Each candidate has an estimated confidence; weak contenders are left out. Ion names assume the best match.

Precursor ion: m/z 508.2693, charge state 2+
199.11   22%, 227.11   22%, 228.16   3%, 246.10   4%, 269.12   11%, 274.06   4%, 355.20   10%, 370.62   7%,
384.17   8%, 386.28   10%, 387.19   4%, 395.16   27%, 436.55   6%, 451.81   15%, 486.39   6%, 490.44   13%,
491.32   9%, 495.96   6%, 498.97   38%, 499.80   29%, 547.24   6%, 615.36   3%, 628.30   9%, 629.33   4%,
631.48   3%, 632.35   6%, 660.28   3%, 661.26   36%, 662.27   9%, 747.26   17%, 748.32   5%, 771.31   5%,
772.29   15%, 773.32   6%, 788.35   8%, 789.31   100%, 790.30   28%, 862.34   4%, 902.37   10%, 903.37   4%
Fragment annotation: [(269.12, "y2 +NK(+8.01)"), (384.17, "y3 +D"), (547.24, "y4 +Y"), (274.06, "y4 2+"), (661.26, "y5 +N"), (789.31, "y6 +Q"), (395.16, "y6 2+"), (902.37, "y7 +L"), (451.81, "y7 2+"), (227.11, "b2 +IL"), (355.20, "b3 +Q"), (632.35, "b5 +NY"), (747.26, "b6 +D"), (771.31, "y6-H2O"), (772.29, "y6-NH3"), (386.28, "y6-H2O 2+"), (615.36, "b5-NH3"), (199.11, "a2"), (498.97, "p-H2O 2+"), (662.27, "y5 isotope"), (748.32, "b6 isotope"), (773.32, "y6-NH3 isotope"), (790.30, "y6 isotope"), (903.37, "y7 isotope")]
Best hit: ILQNYDNK(+8.01), very strong
Modified residues: a heavy SILAC label on K8
Molecular formula: C38[13C]6H70N10[15N]2O15
Calculated monoisotopic mass: 1014.5226 Da
Error: +1.5 ppm
Backbone bonds with an ion: 6 of 7
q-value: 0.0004
Observed mass: 1014.524 Da
Residues the ladder does not order: N7-K8

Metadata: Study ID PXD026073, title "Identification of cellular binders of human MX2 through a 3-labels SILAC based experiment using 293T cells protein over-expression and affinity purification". This one is from Homo sapiens. Sample details: strain: 293T; material: cell lysate; extract: streptavidin affinity purification. The enzyme used for digestion was trypsin. Instrument = LTQ Orbitrap Velos. Fragment m/z values are accurate only to about 0.5.